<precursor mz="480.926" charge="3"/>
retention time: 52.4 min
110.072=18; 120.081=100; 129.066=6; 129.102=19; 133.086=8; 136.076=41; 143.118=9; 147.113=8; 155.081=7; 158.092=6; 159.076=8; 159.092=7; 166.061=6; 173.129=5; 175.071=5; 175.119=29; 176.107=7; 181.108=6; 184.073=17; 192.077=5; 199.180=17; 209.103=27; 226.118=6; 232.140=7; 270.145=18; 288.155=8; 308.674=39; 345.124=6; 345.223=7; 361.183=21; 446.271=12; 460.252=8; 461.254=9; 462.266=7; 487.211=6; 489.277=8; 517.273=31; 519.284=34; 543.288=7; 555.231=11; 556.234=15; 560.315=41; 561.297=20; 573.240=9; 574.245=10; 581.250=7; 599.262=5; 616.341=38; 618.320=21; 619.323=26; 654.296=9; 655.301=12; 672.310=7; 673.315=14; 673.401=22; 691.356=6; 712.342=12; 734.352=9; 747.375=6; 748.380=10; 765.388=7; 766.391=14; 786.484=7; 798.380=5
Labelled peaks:
308.674	y6++
616.341	y6
519.284	y5
175.119	y1
110.072	Imm-H
270.145	int(VTS-H2O)
712.342	b6
288.155	int(VTS)
462.266	y4
581.250	b5-H2O
158.092	y1-NH3
599.262	b5
Top candidate: TC[+57.0215]HTVLLPGVTSR
Match confidence: firm, 99%
Mods: carbamidomethylation on C2 | Formula: C61H105N19O19S | Calculated mass: 1439.7555 Da | Matched intensity: 24% | Bonds covered: 6 of 12 | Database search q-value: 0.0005 | Protein's organism: Phaffia rhodozyma | Neutral mass: 1439.756 Da | Residues the ladder does not order: T1-V5, V10-S12
Probable second peptide in the scan: AHGGYSVFTGVGER [z=3] - b2 209.103, y3 361.183, y4 460.252, y5 517.273, b6 573.240, y6 618.320, b7 672.310, y7 765.388

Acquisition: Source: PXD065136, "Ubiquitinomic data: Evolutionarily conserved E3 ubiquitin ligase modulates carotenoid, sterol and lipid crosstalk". The specimen is from Phaffia rhodozyma. Sample conditions: strain: CBS 6938; material: cells; time: 12 h culture; extract: K-ε-GG ubiquitin remnant peptide enrichment. Peptides were produced with trypsin as the protease. Mass spectrometer Q Exactive HF-X, fragmentation HCD.